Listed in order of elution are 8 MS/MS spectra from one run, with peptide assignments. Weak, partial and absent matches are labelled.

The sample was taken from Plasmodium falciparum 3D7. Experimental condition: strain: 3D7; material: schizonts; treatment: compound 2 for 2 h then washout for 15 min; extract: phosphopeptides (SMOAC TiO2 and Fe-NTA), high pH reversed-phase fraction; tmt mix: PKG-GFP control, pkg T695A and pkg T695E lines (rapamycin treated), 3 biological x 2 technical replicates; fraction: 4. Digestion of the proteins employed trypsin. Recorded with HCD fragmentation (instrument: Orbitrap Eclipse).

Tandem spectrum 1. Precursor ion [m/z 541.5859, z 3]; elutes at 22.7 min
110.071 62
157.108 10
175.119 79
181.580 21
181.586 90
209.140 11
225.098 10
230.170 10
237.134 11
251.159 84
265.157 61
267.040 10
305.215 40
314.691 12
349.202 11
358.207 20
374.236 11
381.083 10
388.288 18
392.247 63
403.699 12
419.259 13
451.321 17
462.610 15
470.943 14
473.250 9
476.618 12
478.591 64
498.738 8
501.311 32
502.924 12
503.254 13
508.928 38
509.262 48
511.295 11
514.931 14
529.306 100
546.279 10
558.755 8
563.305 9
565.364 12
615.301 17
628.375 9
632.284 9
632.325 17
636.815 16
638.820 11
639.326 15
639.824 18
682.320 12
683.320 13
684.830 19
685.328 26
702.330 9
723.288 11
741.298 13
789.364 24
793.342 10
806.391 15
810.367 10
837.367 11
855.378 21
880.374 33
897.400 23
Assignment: [+304.2071]-SHVSSC[+57.0215]S[+79.9663]YRR
Confidence in the match: 0.80
Alternatives: [+304.2071]-SHVS[+79.9663]SC[+57.0215]SYRR, probability 0.10; [+304.2071]-SHVSS[+79.9663]C[+57.0215]SYRR, probability 0.10
The site of the modification is ambiguous.
Assigned peaks under the best match: {"110.07": "immonium H", "157.11": "y1-H2O+", "175.12": "y1+", "265.16": "b2++", "305.22": "intact tag", "314.69": "b3++", "349.20": "b4-H2O++", "358.21": "b4++", "392.25": "b1+", "498.74": "y8-H3PO4++", "501.31": "a2+", "508.93": "precursor-H3PO4+++", "509.26": "precursor-H3PO4+++ M+1", "511.30": "b2-H2O+", "529.31": "b2+", "563.31": "y4-H3PO4+", "628.38": "b3+", "810.37": "y6-H3PO4+", "897.40": "y7-H3PO4+"}

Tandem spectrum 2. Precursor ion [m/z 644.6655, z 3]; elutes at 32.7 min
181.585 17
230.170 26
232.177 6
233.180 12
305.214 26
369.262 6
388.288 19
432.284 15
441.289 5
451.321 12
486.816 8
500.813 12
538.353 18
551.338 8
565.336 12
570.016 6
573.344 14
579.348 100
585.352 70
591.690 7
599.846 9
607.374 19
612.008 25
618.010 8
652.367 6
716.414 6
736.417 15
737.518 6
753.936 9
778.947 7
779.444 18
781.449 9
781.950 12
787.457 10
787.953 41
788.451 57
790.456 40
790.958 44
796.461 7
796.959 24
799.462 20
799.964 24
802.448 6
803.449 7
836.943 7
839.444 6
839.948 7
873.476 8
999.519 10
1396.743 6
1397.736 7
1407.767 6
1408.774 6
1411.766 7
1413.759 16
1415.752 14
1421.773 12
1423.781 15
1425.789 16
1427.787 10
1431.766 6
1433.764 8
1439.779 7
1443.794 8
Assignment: [+304.2071]-K[+304.2071]GS[+79.9663]HES[+79.9663]SK[+304.2071]
Confidence in the match: 0.85
Alternatives: something else, probability 0.15
Assigned peaks: {"305.21": "intact tag", "369.26": "b1++", "432.28": "b3-H3PO4++", "451.32": "y1+", "500.81": "b4-H3PO4++", "538.35": "y2+", "565.34": "b5-H3PO4++", "607.37": "y3-H3PO4+", "612.01": "precursor-H3PO4+++", "736.42": "y4-H3PO4+", "737.52": "b1+", "873.48": "y5-H3PO4+"}

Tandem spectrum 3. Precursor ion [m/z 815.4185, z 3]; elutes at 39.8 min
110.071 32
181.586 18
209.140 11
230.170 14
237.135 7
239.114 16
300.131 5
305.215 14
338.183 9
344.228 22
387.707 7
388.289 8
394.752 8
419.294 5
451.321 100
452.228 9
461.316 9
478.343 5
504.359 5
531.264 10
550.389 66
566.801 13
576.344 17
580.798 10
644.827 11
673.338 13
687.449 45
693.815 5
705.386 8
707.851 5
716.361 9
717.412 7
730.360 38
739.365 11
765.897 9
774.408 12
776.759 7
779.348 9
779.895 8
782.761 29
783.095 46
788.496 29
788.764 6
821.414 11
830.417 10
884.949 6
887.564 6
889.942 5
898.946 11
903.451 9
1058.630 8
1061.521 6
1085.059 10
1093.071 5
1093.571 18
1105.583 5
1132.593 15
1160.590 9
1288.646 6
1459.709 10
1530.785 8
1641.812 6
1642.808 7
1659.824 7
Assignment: [+304.2071]-RDES[+79.9663]ETGVQGNVTHVK[+304.2071]
Confidence in the match: 0.99
Assigned peaks: {"110.07": "immonium H", "209.14": "int. HV-CO", "237.14": "int. HV", "239.11": "int. TH", "300.13": "int. QGN", "305.22": "intact tag", "338.18": "int. VTH", "344.23": "y3++", "387.71": "b4-H3PO4++", "394.75": "y4++", "451.32": "y1+", "452.23": "b5-H3PO4++", "461.32": "b1+", "531.26": "b7-H3PO4++", "550.39": "y2+", "576.34": "b2+", "580.80": "b8-H3PO4++", "644.83": "b9-H3PO4++", "673.34": "b10-H3PO4++", "687.45": "y3+", "693.82": "b9++", "705.39": "b3+", "730.36": "b11-H3PO4++", "774.41": "b4-H3PO4+", "779.35": "b11++", "779.90": "b12-H3PO4++", "782.76": "precursor-H3PO4+++", "783.10": "precursor-H3PO4+++ M+1", "788.50": "y4+", "830.42": "b13-H3PO4++", "887.56": "y5+", "898.95": "b14-H3PO4++", "903.45": "b5-H3PO4+", "1058.63": "y7+", "1061.52": "b7-H3PO4+", "1160.59": "b8-H3PO4+", "1288.65": "b9-H3PO4+", "1459.71": "b11-H3PO4+", "1659.82": "b13-H3PO4+"}

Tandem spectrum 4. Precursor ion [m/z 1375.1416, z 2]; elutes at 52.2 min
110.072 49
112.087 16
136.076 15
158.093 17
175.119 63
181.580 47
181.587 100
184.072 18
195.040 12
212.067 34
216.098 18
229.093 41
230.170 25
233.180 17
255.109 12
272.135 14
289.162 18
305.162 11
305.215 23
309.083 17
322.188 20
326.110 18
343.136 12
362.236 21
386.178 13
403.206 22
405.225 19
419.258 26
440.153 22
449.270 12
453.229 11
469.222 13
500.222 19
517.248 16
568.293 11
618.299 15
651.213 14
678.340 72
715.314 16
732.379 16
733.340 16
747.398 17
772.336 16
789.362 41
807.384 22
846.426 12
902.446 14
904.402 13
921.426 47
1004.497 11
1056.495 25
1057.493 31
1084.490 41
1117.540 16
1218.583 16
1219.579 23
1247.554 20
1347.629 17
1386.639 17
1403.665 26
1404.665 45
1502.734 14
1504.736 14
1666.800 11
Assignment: [+304.2071]-GSNDENYYVGQTNTIGNTNNNR
Confidence in the match: 0.99
Assigned peaks: {"112.09": "immonium R-NH3", "136.08": "immonium Y", "158.09": "y1-NH3+", "175.12": "y1+", "216.10": "int. TN", "229.09": "int. NN", "272.14": "y2-NH3+", "289.16": "y2+", "305.22": "intact tag", "343.14": "int. NNN", "362.24": "b1+", "386.18": "y3-NH3+", "403.21": "y3+", "449.27": "b2+", "500.22": "y4-NH3+", "517.25": "y4+", "618.30": "y5+", "678.34": "b4+", "715.31": "y6-NH3+", "772.34": "y7-NH3+", "789.36": "y7+", "807.38": "b5+", "902.45": "y8+", "904.40": "b6-NH3+", "921.43": "b6+", "1056.50": "a7+", "1057.49": "a7+ M+1", "1084.49": "b7+", "1117.54": "y10+", "1218.58": "y11+", "1219.58": "y11+ M+1", "1247.55": "b8+", "1502.73": "y14+"}

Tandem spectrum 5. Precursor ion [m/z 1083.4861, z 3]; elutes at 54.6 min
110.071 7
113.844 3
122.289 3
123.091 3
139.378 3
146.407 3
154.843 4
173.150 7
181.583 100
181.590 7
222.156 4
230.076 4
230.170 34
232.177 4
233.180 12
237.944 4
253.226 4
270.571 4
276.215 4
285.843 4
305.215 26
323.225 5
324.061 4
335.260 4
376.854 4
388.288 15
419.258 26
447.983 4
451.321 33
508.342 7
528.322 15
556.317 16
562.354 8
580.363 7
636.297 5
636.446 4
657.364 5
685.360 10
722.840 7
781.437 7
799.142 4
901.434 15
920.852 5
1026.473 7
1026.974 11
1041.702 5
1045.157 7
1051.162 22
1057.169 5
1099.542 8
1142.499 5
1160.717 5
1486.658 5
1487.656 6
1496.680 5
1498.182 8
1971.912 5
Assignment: [+304.2071]-NHETDEGSNRLYFS[+79.9663]DAC[+57.0215]SSNEK[+304.2071]
Confidence in the match: 0.80
Alternatives: something else, probability 0.20
Assigned peaks: {"110.07": "immonium H", "305.22": "intact tag", "419.26": "b1+", "451.32": "y1+", "528.32": "a2+", "556.32": "b2+", "562.35": "y2-H2O+", "580.36": "y2+", "657.36": "a3+", "685.36": "b3+", "722.84": "b10++", "781.44": "y4+", "901.43": "b5+", "1026.47": "b15-H3PO4++", "1026.97": "b15-H3PO4++ M+1", "1099.54": "y7+"}

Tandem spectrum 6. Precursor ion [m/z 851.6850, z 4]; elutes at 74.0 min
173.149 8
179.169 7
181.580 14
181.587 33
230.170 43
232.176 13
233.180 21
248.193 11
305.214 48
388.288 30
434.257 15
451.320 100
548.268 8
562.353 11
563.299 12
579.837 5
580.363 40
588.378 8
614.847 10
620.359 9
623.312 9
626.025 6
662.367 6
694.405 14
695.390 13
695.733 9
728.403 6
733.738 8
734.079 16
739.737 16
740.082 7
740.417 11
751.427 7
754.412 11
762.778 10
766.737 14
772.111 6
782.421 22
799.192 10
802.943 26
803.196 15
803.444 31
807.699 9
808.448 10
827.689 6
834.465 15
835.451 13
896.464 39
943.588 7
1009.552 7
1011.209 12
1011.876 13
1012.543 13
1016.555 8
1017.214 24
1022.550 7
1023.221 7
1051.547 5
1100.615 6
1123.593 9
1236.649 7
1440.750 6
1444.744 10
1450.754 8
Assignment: [+304.2071]-EEK[+304.2071]YS[+79.9663]K[+304.2071]ES[+79.9663]INNINSDEK[+304.2071]
Confidence in the match: 0.80
Alternatives: [+304.2071]-EEK[+304.2071]Y[+79.9663]SK[+304.2071]ES[+79.9663]INNINSDEK[+304.2071], probability 0.10; [+304.2071]-EEK[+304.2071]Y[+79.9663]S[+79.9663]K[+304.2071]ESINNINSDEK[+304.2071], probability 0.10
The site of the modification is ambiguous.
Assigned peaks under the best match: {"305.21": "intact tag", "434.26": "b1+", "451.32": "y1+", "562.35": "y2-H2O+", "563.30": "b2+", "579.84": "b4++", "580.36": "y2+", "695.39": "y3+", "782.42": "y4+", "896.46": "y5+", "1009.55": "y6+", "1123.59": "y7+"}

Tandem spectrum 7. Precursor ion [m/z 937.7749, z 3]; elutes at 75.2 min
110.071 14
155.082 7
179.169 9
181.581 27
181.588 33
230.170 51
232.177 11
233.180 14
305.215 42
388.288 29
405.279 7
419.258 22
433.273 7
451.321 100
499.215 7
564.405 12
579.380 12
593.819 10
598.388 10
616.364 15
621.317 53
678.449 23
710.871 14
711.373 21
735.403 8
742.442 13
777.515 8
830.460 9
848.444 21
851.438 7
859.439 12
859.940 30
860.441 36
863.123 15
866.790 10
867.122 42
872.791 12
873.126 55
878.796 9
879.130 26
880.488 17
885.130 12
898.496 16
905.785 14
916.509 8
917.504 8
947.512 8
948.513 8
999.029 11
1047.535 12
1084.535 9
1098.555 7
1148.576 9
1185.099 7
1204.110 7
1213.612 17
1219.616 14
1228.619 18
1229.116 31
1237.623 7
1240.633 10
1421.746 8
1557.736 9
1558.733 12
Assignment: [+304.2071]-NSDINVTTRDLS[+79.9663]DSS[+79.9663]YQK[+304.2071]
Confidence in the match: 0.70
Alternatives: [+304.2071]-NSDINVTTRDLS[+79.9663]DS[+79.9663]SYQK[+304.2071], probability 0.25
The site of the modification is ambiguous.
Assigned peaks under the best match: {"305.22": "intact tag", "419.26": "b1+", "451.32": "y1+", "579.38": "y2+", "621.32": "b3+", "710.87": "b10++", "711.37": "b10++ M+1", "742.44": "y3+", "848.44": "b5+", "859.44": "b13-H3PO4++", "898.50": "y5-H3PO4+", "947.51": "b6+", "948.51": "b6+ M+1"}

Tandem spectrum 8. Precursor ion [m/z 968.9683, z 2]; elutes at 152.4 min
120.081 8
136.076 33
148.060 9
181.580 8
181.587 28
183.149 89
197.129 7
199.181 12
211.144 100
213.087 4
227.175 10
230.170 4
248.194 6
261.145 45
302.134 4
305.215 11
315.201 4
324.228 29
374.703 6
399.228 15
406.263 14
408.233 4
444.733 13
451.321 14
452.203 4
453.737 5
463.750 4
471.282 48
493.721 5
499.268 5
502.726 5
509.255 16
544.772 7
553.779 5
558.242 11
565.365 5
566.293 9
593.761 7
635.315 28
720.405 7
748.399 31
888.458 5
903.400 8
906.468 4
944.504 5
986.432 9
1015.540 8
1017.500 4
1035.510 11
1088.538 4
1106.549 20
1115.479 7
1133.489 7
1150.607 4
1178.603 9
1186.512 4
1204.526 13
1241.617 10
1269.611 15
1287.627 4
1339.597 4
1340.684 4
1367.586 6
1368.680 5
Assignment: [+304.2071]-TC[+57.0215]S[+79.9663]IGTEAYVPLLE
Confidence in the match: 0.99
Assigned peaks: {"136.08": "immonium Y", "148.06": "y1+", "261.15": "y2+", "302.13": "int. TEA", "305.22": "intact tag", "324.23": "int. PLL", "406.26": "b1+", "471.28": "y4+", "566.29": "b2+", "635.32": "b3-H3PO4+", "748.40": "b4-H3PO4+", "903.40": "b5+", "906.47": "b6-H3PO4+", "986.43": "b6-H2O+", "1035.51": "b7-H3PO4+", "1106.55": "b8-H3PO4+", "1115.48": "b7-H2O+", "1133.49": "b7+", "1186.51": "b8-H2O+", "1204.53": "b8+", "1269.61": "b9-H3PO4+", "1339.60": "a9+", "1367.59": "b9+", "1368.68": "b10-H3PO4+"}